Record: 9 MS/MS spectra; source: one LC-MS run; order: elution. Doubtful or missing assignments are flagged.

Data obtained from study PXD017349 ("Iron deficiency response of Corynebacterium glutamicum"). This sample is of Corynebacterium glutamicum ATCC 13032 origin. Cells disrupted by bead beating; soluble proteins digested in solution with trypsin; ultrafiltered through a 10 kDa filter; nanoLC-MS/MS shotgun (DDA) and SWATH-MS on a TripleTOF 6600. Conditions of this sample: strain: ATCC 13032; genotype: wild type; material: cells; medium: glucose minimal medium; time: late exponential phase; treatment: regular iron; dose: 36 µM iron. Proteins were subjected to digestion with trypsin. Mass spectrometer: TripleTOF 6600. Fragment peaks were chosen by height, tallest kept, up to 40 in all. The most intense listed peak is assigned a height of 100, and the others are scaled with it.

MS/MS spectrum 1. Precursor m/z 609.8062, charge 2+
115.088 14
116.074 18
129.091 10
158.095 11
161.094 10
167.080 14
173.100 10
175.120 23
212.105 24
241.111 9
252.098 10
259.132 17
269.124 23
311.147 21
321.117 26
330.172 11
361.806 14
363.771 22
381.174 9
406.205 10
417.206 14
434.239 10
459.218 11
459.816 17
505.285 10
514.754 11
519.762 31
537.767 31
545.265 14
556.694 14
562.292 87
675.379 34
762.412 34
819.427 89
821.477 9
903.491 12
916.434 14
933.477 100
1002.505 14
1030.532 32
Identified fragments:
y1+ 175.120
y4+ 434.239
y6+ 562.292
y7+ 675.379
y8+ 762.412
y9+ 819.427
y10+ 933.477
y11+ 1030.532
y1-NH3+ 158.095
y3-NH3+ 330.172
y4-NH3+ 417.206
y6-NH3+ 545.265
y10-NH3+ 916.434
a2+ 161.094
int. PN 212.105
int. PNG 269.124
Proposed peptides:
1. TSPNGSIGASATR | 99%
Matched intensity: 59% | Cleavages seen: 8 of 12

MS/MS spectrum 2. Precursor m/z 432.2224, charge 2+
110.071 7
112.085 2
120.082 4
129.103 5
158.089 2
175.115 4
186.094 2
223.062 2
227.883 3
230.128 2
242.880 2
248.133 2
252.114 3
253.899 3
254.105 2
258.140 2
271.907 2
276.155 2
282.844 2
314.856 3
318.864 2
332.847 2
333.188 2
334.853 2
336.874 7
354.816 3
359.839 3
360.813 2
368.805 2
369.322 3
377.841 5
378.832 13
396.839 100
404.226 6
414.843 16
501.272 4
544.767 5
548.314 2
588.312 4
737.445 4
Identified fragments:
y3+ 333.188
y4+ 404.226
y5+ 501.272
y6+ 588.312
y1-NH3+ 158.089
imm(F) 120.082
Proposed peptides:
1. QFSPAGTR | 90%
Matched intensity: 10% | Cleavages seen: 4 of 7

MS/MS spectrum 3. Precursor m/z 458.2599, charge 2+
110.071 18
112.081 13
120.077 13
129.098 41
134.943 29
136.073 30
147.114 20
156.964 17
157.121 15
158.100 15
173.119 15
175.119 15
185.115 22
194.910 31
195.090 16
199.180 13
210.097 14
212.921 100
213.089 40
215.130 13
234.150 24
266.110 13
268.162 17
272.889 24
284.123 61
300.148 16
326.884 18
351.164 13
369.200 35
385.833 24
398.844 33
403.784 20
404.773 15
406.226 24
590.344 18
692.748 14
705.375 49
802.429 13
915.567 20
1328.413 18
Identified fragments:
y1+ 147.114
y4+ 406.226
y6+ 590.344
y7+ 705.375
y8+ 802.429
Proposed peptides:
1. IPDAITASK | 90%
Matched intensity: 13% | Cleavages seen: 5 of 8

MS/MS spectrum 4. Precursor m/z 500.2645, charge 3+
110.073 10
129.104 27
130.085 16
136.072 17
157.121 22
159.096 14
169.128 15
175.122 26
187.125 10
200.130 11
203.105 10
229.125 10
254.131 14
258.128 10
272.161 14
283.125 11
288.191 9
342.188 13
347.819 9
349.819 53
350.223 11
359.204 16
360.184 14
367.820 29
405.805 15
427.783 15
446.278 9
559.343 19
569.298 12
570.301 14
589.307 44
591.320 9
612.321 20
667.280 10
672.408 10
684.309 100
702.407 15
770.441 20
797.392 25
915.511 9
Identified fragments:
y1+ 175.122
y3+ 359.204
y5+ 589.307
y6+ 702.407
b6+ 684.309
b7+ 797.392
b6-NH3+ 667.280
Proposed peptides:
1. RNPSNDLIMVPSR | 90%
Matched intensity: 32% | Cleavages seen: 5 of 12

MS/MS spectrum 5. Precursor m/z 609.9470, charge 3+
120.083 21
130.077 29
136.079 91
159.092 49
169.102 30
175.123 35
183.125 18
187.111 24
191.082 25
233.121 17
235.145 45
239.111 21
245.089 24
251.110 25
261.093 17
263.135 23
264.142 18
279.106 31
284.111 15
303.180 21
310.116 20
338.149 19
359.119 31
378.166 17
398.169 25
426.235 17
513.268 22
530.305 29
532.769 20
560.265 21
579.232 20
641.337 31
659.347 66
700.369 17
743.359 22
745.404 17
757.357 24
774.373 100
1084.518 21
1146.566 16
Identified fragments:
y3+ 303.180
y5+ 530.305
y6+ 659.347
y7+ 774.373
b3+ 378.166
y6-H2O+ 641.337
a2+ 235.145
int. DEN 359.119
imm(W) 159.092
Proposed peptides:
1. VYDYWNNVDENLGAR | 90%
Matched intensity: 34% | Cleavages seen: 5 of 14

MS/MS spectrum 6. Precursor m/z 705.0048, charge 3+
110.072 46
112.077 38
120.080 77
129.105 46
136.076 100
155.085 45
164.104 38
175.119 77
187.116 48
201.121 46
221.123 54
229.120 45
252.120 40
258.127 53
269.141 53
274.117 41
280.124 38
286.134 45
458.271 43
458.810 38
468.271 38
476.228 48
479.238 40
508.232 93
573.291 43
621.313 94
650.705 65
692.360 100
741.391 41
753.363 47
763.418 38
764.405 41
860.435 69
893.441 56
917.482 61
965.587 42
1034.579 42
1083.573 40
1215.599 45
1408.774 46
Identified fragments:
y1+ 175.119
y4+ 508.232
y5+ 621.313
y6+ 692.360
y8+ 860.435
y9+ 917.482
y12+ 1215.599
imm(F) 120.080
imm(Y) 136.076
Proposed peptides:
1. SGETFYNVPSNGPAAIMMAR | 90%
Matched intensity: 34% | Cleavages seen: 7 of 19

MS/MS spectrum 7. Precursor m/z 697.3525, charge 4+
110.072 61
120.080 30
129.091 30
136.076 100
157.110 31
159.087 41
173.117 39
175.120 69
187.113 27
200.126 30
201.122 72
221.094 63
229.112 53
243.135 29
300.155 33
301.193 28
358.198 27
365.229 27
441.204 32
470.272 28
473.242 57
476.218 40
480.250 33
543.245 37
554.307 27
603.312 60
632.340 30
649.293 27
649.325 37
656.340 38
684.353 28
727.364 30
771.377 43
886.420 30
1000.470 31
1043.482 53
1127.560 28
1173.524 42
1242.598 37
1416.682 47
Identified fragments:
y1+ 175.120
y5+ 603.312
b5+ 649.293
y1-H2O+ 157.110
imm(H) 110.072
Proposed peptides:
1. HM(ox)HVQIIDDVAGHTLAAASSIEAEVR | 60%
2. anything else | 40%

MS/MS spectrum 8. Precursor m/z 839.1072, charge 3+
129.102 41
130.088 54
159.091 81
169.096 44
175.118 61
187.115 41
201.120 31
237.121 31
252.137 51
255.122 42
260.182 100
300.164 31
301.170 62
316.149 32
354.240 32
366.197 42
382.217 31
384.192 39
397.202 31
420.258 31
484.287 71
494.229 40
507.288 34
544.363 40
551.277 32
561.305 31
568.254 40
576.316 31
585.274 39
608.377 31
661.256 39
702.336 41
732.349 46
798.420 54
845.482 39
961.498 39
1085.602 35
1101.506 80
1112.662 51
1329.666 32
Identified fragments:
y4+ 561.305
y7+ 845.482
b5+ 585.274
b6+ 732.349
b11++ 551.277
b13+ 1329.666
y1-NH3+ 130.088
b5-NH3+ 568.254
imm(W) 159.091
Proposed peptides:
1. DRPSEFVGVGGVELIDGKVWDLK | 60%
2. anything else | 40%

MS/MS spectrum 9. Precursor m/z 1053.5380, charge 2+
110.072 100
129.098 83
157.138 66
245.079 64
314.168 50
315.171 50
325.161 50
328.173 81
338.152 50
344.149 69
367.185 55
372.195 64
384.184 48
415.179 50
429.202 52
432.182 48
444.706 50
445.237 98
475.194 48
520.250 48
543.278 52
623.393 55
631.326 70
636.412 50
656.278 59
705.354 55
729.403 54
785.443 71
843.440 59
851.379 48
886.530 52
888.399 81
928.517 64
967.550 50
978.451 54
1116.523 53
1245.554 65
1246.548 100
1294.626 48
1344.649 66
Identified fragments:
b3+ 338.152
b8+ 888.399
b10+ 1116.523
b11+ 1245.554
y3-NH3+ 315.171
imm(H) 110.072
Proposed peptides:
1. AHEQHDVALDEVVAFLQGK | 60%
2. anything else | 40%